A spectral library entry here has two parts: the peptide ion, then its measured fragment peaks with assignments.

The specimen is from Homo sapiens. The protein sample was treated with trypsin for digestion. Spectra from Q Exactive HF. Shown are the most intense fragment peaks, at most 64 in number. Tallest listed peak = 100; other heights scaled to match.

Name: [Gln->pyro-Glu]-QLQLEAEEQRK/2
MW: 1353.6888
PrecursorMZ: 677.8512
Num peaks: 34
101.071 16 imm(Q)
102.055 5 imm(E)
110.072 21
120.081 15
128.373 3
129.102 44 y1-H2O
130.086 13 y1-NH3
136.076 9
147.113 8 y1
157.895 3
175.120 7
197.129 9 a2
222.929 4
225.123 9 b2
242.149 6 LQ internal
243.135 5 LE internal
260.071 3
325.184 6 a3
353.182 100 b3
431.273 7 y3
466.265 8 b4
497.158 4
501.765 8 y8++
560.314 17 y4
562.415 4
569.243 5
632.304 4
635.313 5
689.361 8 y5
760.394 48 y6
761.378 5
871.419 8 y7-H2O
889.440 46 y7
1002.512 21 y8
Posterior probability: 0.99

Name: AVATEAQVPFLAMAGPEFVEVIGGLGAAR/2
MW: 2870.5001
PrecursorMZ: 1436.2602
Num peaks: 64
138.055 9
171.113 12 b2
173.092 9 AT internal
175.119 11 y1
200.103 12 AQ internal
231.098 10 TE internal
242.150 10 b3
245.128 8 PF internal
284.126 13 GPE internal
299.170 16 AQV internal
302.134 22 ATE internal
311.135 11 EAQ-H2O internal
325.188 15 b4-H2O
329.145 18 EAQ internal
343.199 16 b4
355.161 11 AGPE internal
358.211 13 PFL internal
370.208 11
373.170 22 ATEA internal
374.215 18 y4
383.193 10
428.215 9 EAQV internal
429.249 14 PFLA internal
430.196 13 TEAQ internal
444.207 10
452.250 8
454.230 36 b5-H2O
472.238 27 b5
481.240 8
499.252 10
501.225 15
511.248 8
525.267 30 b6-H2O
526.278 9
529.262 8
543.278 37 b6
560.298 22
572.269 13
582.291 20
598.318 8
600.298 31
601.343 42 y7
626.311 9
631.326 9 PFLAMA internal
653.324 32 b7-H2O
654.317 20 b7-NH3
671.336 77 b7
681.352 10
699.365 15
714.427 21 y8
752.394 32 b8-H2O
770.404 49 b8
813.496 14 y9
942.533 17 y10
1041.594 11 y11
1188.657 12
1414.764 37 y14
1415.790 17
1471.793 70 y15
1542.826 37 y16
1673.873 27 y17
1744.916 34 y18
1745.892 24
2102.078 100
Posterior probability: 0.99

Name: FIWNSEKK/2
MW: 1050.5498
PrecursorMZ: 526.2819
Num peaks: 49
103.065 1
110.072 2
117.270 1
120.081 75 imm(F)
129.103 24 y1-H2O
130.086 3 y1-NH3
132.080 1
133.198 1
136.076 8
141.102 1
147.113 9 y1
159.092 28 imm(W)
170.060 1
175.119 5
210.835 1
233.165 100 a2
235.144 2
240.133 2
261.160 10 b2
274.245 1
275.208 15 y2
284.103 3
300.170 2 IW internal
301.130 6 WN internal
306.024 4
307.318 1
345.176 2 SEK internal
387.693 2 y6-NH3++
388.159 2 WNS internal
396.206 7 y6++
452.747 6 y7++
491.283 13 y4
499.192 2
500.180 3
517.201 2 WNSE internal
570.286 1
588.295 2 y5-NH3
599.855 3
605.328 21 y5
628.280 2
645.296 2
648.289 1
663.310 3
737.341 1
773.391 3 y6-H2O
774.382 6 y6-NH3
791.405 83 y6
904.488 5 y7
1024.855 2
Posterior probability: 0.99

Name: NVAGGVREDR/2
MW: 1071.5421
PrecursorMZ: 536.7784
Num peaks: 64
104.053 12
110.072 17
112.087 5 imm(R-NH3)
127.087 4
129.103 64
130.087 5
131.082 17
136.076 5
141.103 8
147.113 11
159.077 4
169.097 11
175.119 84 y1
186.124 100 a2
199.108 14
210.025 3
214.119 32 b2
222.125 4
226.155 5
227.102 11
234.146 3
239.150 11
240.135 8
246.181 5
257.161 4 a3
285.156 5 b3
290.146 31 y2
292.130 8
299.062 25
306.024 4
354.252 5
402.237 4
415.035 5
430.223 12 y8++
463.728 4
470.755 3 y9-H2O++
479.758 4 y9++
484.255 3
484.748 9
517.275 4
519.267 10
527.768 10
528.266 28 p-NH3++
612.835 15
685.328 9
755.412 9 a8
771.373 19 y7-NH3
783.410 12 b8
784.395 4
799.408 5
816.382 38
817.404 5
826.453 4
841.427 9 y8-H2O
842.412 44 y8-NH3
859.437 9 y8
871.410 16
898.441 36 b9
899.430 3
916.446 12
940.499 19 y9-H2O
941.489 3 y9-NH3
951.469 4
999.516 3
Posterior probability: 0.95